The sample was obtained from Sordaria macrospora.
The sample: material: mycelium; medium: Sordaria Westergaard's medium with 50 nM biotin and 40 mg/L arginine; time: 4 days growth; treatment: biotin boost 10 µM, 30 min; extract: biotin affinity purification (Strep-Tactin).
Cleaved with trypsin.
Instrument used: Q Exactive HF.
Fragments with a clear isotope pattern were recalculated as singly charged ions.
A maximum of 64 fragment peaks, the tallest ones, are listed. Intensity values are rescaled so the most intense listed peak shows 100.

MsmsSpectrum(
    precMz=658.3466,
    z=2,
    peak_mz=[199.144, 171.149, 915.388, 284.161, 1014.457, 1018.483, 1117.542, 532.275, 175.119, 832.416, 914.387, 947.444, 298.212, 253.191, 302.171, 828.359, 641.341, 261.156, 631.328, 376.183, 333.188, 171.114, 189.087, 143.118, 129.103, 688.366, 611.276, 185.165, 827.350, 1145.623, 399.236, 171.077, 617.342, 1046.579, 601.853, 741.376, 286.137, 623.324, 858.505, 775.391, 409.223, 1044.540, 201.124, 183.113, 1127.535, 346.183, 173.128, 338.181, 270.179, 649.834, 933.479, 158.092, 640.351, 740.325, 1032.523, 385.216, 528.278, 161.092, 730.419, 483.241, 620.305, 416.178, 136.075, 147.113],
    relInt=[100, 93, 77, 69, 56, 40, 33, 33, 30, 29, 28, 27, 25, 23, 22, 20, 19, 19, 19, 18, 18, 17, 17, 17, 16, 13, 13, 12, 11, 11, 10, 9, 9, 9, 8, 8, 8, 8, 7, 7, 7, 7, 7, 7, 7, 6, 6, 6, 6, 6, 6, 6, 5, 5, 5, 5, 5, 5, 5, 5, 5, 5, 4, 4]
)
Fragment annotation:
129.103,y1-18
147.113,y1
171.149,a2
199.144,b2
261.156,y2
298.212,b3
376.183,y3
532.275,y5
649.834,precursor-17^2
688.366,y7
775.391,y8
832.416,y9
947.444,y10
1018.483,y11
1117.542,y12
Peptide: VVVADGSGVGVDNK - 99%
Modifications: none | Precursor mass error: +0.5 ppm | Cleavages seen: 10 of 13 | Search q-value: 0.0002 | Protein's organism: Sordaria macrospora | Neutral mass: 1314.679 Da | Residues whose order the peaks leave open: G8-V9, G10-V11